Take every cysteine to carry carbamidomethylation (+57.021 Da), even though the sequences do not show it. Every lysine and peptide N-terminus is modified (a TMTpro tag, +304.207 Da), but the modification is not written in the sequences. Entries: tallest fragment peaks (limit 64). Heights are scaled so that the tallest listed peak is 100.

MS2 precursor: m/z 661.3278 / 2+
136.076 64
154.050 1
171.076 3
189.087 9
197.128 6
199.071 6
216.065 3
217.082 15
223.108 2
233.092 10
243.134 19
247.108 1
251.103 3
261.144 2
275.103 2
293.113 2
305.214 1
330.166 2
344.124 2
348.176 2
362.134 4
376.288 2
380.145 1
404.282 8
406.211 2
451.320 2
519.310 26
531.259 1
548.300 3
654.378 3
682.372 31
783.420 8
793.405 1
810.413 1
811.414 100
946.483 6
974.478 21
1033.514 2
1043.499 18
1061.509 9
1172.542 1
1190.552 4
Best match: VDYEYSEL (confidence 0.99)
PTMs: only the fixed ones | Elemental formula: C54[13C]7H89N9[15N]2O21 | Precursor mass error: +0.0 ppm | Share of listed intensity explained: 94% | Source protein: N-alpha-acetyltransferase 15, NatA auxiliary subunit (Naa15, Q80UM3) | Residues: 185-192 | Species: Mus musculus | Termini: one end was not made by the enzyme
What each peak is:
y2: 261.144
y3: 348.176
b1: 404.282
b2: 519.310
b3: 682.372
b4: 811.414
b5: 974.478
b6: 1061.509
b7: 1190.552
y2-H2O: 243.134
y3-H2O: 330.166
b4-H2O: 793.405
b6-H2O: 1043.499
b7-H2O: 1172.542
a1: 376.288
a3: 654.378
a4: 783.420
a5: 946.483
a6: 1033.514
SE-CO internal: 189.087
SE-H2O internal: 199.071
SE internal: 217.082
YS-CO internal: 223.108
YS-H2O internal: 233.092
YS internal: 251.103
YE-H2O internal: 275.103
YE internal: 293.113
EYS-H2O internal: 362.134
EYS internal: 380.145
immonium Y: 136.076
tag ion: 305.214

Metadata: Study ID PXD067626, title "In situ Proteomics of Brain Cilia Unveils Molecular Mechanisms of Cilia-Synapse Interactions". The sample was prepared from Mus musculus. Proximity biotinylation with an Arl13b-TurboID knock-in mouse was used to map the proteome of primary cilia in brain and compare it with kidney cilia. Streptavidin-enriched biotinylated proteins from TurboID and control tissues were quantified by multiplexed TMTpro proteomics after high-pH fractionation. Recorded for this sample: extract: streptavidin-enriched biotinylated proteins; fraction: fraction 1. Peptides were produced with trypsin as the protease. Fragmentation = HCD.